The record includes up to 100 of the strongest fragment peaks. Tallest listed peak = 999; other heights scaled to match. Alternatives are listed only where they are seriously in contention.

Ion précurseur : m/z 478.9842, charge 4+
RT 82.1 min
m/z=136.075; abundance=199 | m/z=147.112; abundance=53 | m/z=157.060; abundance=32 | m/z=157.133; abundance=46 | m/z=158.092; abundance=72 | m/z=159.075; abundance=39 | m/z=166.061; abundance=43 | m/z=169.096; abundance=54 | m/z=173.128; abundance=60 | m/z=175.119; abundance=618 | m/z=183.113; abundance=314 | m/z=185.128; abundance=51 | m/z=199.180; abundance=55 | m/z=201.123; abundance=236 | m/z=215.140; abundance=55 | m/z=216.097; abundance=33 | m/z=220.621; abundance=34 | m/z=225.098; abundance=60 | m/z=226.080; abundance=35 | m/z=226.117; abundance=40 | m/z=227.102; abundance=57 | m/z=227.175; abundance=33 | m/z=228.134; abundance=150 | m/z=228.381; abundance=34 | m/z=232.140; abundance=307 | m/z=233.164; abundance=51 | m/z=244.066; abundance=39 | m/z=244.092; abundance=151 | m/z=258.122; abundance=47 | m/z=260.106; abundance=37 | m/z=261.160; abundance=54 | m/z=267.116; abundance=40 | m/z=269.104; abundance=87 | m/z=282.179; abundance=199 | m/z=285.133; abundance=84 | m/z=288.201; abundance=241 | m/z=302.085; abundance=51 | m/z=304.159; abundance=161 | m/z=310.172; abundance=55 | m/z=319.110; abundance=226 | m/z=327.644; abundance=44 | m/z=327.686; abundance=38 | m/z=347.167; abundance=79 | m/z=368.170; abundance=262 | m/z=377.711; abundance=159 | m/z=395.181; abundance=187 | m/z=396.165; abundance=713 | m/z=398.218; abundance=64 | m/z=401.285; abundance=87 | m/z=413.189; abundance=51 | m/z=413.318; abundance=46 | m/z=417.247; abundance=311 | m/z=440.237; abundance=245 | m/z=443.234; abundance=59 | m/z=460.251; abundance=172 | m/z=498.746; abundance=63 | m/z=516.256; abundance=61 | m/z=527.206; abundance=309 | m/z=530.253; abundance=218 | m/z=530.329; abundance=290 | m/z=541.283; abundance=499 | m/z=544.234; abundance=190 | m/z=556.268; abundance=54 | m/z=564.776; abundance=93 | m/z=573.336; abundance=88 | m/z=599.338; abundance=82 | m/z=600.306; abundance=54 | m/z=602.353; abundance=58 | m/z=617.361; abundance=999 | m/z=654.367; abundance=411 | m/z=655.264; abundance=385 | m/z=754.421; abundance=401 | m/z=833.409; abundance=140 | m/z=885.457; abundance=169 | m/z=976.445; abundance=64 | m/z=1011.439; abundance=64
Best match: QFHMQLNEMHSLLER
Posterior probability: 99%
Molecular formula: C82H129N25O24S2
Calculated monoisotopic mass: 1911.9084 Da
Error: -0.4 ppm
Intensity explained: 59%
Bond coverage: 10 of 14
From protein: Protein NEDD1 (NEDD1, Q8NHV4)
Position in protein: 621-635
Order not fixed by the main ion series: Q1-H3, Q5-L6, N7-E8
Fragment ions: 158.092 is y1-NH3; 173.128 is int(SL-CO); 175.119 is y1; 183.113 is int(SL-H2O); 199.180 is int(LL-CO); 201.123 is int(SL); 216.097 is int(NE-CO); 225.098 is int(HS); 226.080 is int(NE-H2O); 227.175 is int(LL); 228.134 is int(LN); 244.092 is int(NE); 258.122 is b2-H2O; 260.106 is int(MQ); 269.104 is int(HM); 285.133 is int(FH); 304.159 is y2; 327.644 is b5-H2O²⁺; 377.711 is y6²⁺; 395.181 is b3-H2O; 396.165 is b3-NH3; 413.189 is b3; 417.247 is y3; 443.234 is y7²⁺; 498.746 is y8-H2O²⁺; 527.206 is b4-NH3; 530.329 is y4; 544.234 is b4; 556.268 is y9-NH3²⁺; 564.776 is y9²⁺; 617.361 is y5; 655.264 is b5-NH3; 754.421 is y6; 885.457 is y7; 1011.439 is b8-NH3

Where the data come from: Sampled organism(s): Homo sapiens. Sample details: material: cultured cells; fraction: HILIC fraction 10. Digestion: trypsin. Note that fragmentation was by HCD.